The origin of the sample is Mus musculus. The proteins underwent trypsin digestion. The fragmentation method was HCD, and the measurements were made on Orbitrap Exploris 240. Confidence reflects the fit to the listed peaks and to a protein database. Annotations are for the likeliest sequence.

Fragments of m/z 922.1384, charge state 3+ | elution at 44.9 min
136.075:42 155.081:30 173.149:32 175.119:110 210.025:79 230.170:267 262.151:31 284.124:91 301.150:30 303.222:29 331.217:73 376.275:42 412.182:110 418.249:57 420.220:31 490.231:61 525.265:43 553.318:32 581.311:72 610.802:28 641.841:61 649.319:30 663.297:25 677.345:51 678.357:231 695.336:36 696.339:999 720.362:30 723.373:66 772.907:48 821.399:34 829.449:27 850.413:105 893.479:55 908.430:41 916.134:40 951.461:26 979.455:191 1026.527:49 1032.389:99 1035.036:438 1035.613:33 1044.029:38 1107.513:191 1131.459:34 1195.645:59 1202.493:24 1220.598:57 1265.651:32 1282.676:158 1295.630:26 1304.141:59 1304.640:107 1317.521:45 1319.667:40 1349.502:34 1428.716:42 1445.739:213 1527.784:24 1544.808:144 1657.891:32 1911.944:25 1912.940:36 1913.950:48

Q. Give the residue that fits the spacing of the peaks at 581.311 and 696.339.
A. The two peaks differ by 115.028; this matches aspartate (D), residue mass 115.027.

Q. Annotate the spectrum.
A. y1 +R at 175.12, y2 +S at 262.15, y6 at 678.36, y7 +K[TMT6plex] at 1035.61, y8 +C[Carbamidomethyl] at 1195.65, y9 +S at 1282.68, y9++ at 641.84, y10 +Y at 1445.74, y10++ at 723.37, y11 +V at 1544.81, y11++ at 772.91, y12 +I at 1657.89, y12++ at 829.45, y13++ +Q at 893.48, y16++ +PGE at 1035.04, b1 +[TMT6plex]-T at 331.22, b2 +S at 418.25, b3 +Y at 581.31, b4 +D at 696.34, b6 +PG at 850.41, b7 +E at 979.46, b8 +Q at 1107.51, b9 +I at 1220.60, b10 +V at 1319.67, b14++ at 1044.03, y9-NH3 at 1265.65, y10-NH3 at 1428.72, y11-NH3 at 1527.78, y16-NH3++ at 1026.53, a1 at 303.22, a3 at 553.32, a7 at 951.46, p-H2O+++ at 916.13, PG internal at 155.08, PGE internal at 284.12, PGEQ internal at 412.18, PGEQI internal at 525.27, Imm-Y at 136.08, tag ion at 230.17

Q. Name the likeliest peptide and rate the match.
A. [TMT6plex]-TSYDPGEQIVYSC[Carbamidomethyl]K[TMT6plex]PGYVSR (secure, 99%)

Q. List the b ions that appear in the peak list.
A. b1, b2, b3, b4, b6, b7, b8, b9, b10 and b14.

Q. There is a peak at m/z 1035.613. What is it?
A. The ion observed at m/z 1035.613 is y7. It represents the last 7 residues (KPGYVSR), charge 1+.